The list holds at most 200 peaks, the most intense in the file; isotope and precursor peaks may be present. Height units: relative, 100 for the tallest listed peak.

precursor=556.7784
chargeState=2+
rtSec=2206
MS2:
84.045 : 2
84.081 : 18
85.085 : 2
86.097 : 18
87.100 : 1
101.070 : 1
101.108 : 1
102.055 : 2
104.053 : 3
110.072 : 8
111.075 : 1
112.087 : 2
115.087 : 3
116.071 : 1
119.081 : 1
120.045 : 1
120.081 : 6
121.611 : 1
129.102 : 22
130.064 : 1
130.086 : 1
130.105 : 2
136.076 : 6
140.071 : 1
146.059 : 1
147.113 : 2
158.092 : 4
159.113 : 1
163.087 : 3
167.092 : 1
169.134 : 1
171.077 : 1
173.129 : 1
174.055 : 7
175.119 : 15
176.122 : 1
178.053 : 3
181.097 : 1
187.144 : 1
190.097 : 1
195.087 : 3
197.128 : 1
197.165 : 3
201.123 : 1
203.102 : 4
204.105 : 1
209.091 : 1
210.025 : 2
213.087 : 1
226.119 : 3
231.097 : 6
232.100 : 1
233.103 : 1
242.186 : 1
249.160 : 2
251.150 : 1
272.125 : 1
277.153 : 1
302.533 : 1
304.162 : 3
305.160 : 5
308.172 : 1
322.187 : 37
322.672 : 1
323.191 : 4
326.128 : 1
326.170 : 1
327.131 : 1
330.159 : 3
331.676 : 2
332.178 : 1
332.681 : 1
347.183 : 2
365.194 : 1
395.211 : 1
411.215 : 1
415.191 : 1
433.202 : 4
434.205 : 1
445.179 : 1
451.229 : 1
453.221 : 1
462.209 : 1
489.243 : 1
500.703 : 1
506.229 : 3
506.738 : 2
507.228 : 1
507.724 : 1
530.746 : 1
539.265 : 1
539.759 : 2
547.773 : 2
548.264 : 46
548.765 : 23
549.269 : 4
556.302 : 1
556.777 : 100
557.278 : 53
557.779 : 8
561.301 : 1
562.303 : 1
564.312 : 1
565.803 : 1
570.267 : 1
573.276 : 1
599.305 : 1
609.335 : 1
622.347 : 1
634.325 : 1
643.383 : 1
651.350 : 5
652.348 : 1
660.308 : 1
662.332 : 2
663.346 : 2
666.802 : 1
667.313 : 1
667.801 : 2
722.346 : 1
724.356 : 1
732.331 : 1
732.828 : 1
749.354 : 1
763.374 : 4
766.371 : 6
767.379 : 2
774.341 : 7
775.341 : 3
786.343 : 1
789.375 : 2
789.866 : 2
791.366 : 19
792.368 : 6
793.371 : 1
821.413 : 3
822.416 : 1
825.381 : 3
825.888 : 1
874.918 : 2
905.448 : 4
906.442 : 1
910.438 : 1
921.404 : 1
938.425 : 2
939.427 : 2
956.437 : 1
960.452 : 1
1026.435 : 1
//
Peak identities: {"175.119": "y1 +R", "322.187": "y2 +F", "451.229": "y3 +E", "564.312": "y4 +L", "651.350": "y5 +S", "766.371": "y6 +D", "347.183": "b2 +W(kyn)R", "462.209": "b3 +D", "791.366": "b6 +SLE", "158.092": "y1-NH3", "305.160": "y2-NH3", "634.325": "y5-NH3", "905.448": "y7-NH3", "330.159": "b2-NH3", "445.179": "b3-NH3", "774.341": "b6-NH3", "921.404": "b7-NH3", "163.087": "a1", "763.374": "a6", "547.773": "parent-H2O(2+)", "548.264": "parent-NH3(2+)", "556.777": "parent(2+)", "173.129": "int. SL-CO", "201.123": "int. SL", "84.045": "Imm-E-H2O", "86.097": "Imm-L/I", "102.055": "Imm-E", "112.087": "Imm-R-NH3", "120.081": "Imm-F", "87.100": "Imm-L/I isotope", "176.122": "y1 isotope", "323.191": "y2 isotope", "548.765": "parent-NH3(2+) isotope", "549.269": "parent-NH3(2+) 2nd isotope", "557.278": "parent(2+) isotope", "557.779": "parent(2+) 2nd isotope", "652.348": "y5 isotope", "767.379": "y6 isotope", "775.341": "b6-NH3 isotope", "792.368": "b6 isotope", "793.371": "b6 2nd isotope"}
Possible sequences: {"W(kyn)RDSLEFR": 0.90}
Modifications: oxidation to kynurenine on W1; Molecular formula: C49H73N15O15; Calculated monoisotopic mass: 1111.5411 Da; Backbone bonds with an ion: 6 of 7; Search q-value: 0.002; Protein match: Alpha-1-antichymotrypsin (SERPINA3, P01011); Residues: 299-306; Protein's organism: Homo sapiens; Order taken from the database: W1-R2

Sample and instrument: The sample material stems from Homo sapiens. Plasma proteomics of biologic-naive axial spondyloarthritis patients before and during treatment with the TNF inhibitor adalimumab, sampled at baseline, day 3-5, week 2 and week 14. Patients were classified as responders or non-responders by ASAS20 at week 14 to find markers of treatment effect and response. Sample details: material: depleted plasma; time: baseline; treatment: none (pre-treatment); clinical group: axial spondyloarthritis, responder. The digest was prepared with trypsin. Mass spectrometer: Q Exactive HF.